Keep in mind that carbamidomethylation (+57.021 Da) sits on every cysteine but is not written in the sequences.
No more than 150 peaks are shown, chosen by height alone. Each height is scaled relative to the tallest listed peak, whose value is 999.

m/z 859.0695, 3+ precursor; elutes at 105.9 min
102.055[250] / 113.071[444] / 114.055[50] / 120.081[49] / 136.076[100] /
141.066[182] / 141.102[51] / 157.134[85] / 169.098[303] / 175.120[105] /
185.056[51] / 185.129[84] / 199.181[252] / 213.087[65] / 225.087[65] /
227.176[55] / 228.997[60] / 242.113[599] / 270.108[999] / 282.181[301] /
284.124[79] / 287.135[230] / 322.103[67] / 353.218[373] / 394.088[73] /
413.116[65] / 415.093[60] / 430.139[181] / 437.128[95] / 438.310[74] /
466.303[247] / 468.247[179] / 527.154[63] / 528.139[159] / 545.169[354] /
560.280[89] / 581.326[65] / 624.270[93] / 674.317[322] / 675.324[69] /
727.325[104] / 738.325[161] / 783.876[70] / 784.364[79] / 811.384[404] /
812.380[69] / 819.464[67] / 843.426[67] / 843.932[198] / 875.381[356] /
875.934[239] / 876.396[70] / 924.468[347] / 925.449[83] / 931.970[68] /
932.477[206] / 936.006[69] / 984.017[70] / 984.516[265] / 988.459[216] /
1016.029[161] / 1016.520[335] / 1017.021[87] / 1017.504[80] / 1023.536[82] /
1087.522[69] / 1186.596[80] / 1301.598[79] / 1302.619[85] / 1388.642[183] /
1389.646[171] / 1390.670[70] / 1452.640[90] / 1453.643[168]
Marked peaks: 175.120 y1 +R, 624.270 y5, 738.325 y6 +N, 875.381 y7 +H, 988.459 y8 +L, 1087.522 y9 +V, 1452.640 y12 +SDY, 931.970 y16++, 1016.029 y18++ +PA, 812.380 y21+++ +ECD, 141.066 b1 +[+26.0157]-N, 270.108 b2 +E, 430.139 b3 +C, 545.169 b4 +D, 560.280 y5-CH4SO, 811.384 y7-CH4SO, 924.468 y8-CH4SO, 1023.536 y9-CH4SO, 1186.596 y10-CH4SO, 674.317 y11-H2O++, 984.017 y18-CH4SO++, 413.116 b3-NH3, 527.154 b4-H2O, 528.139 b4-NH3, 113.071 a1, 242.113 a2, 141.102 int. PA-CO, 157.134 int. AL-CO, 169.098 int. PA, 185.129 int. AL, 199.181 int. LL-CO, 213.087 int. DP, 227.176 int. LL, 282.181 int. PAL, 284.124 int. DPA, 353.218 int. PALA, 466.303 int. PALAL, 102.055 imm E, 136.076 imm Y
Leading candidate: [+26.0157]-NECDPALALLSDYVLHNSNTM[+15.9949]R [high]
Modifications: an acetaldehyde adduct on the N-terminus and oxidation on M21; Precursor error: +0.9 ppm; Explained intensity: 67%; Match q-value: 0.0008; Species: Homo sapiens; Observed mass: 2574.187 Da

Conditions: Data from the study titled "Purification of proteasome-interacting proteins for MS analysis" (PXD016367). The origin of the sample is Homo sapiens. Proteolysis was carried out with trypsin. Run on Q Exactive, fragmented with HCD.